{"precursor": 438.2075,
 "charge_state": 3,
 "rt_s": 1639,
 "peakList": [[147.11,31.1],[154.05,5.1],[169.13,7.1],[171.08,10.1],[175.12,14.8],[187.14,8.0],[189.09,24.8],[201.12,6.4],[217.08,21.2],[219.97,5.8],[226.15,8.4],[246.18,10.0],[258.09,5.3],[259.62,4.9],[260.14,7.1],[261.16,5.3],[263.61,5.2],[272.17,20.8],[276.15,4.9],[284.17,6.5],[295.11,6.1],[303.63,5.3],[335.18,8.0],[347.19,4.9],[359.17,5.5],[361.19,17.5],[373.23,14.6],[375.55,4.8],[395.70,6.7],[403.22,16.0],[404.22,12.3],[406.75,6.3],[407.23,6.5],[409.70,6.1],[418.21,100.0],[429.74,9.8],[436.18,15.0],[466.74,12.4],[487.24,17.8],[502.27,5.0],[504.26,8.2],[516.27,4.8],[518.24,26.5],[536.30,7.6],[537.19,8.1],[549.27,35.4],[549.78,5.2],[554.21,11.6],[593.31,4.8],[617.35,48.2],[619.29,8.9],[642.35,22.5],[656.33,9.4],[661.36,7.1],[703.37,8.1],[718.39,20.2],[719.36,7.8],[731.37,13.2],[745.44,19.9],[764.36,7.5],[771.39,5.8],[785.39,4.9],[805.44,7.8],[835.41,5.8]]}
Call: QHC[Carbamidomethyl]QPLIC[Carbamidomethyl]EK
Est. probability: 90%
Mods: carbamidomethylation on C3 and carbamidomethylation on C8 | Elemental formula: C54H89N17O17S2 | Precursor mass error: -4.3 ppm | Matched intensity: 14% | Cleavages seen: 5 of 9 | Residues whose order the peaks leave open: Q1-Q4, P5-L6
Assigned peaks: 147.11 = y1 | 276.15 = y2 | 436.18 = y3 | 537.19 = b4-NH3 | 549.27 = y4 | 554.21 = b4 | 764.36 = b6
Probable second peptide in the scan: RELHGQNPVVTPC[Carbamidomethyl]NK/4 at m/z 437.97, with 261.16 = y2 | 518.24 = y4 | 536.30 = b4 | 593.31 = b5 | 619.29 = y5 | 835.41 = b7

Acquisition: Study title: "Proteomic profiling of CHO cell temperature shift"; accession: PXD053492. The specimen is from Cricetulus griseus. Recorded for this sample: strain: CHO-K1 (monoclonal antibody producing); material: cells; medium: SFM-II; treatment: temperature shift to 31 °C. Digestion was done with trypsin. Recorded with HCD fragmentation (instrument: Orbitrap Eclipse).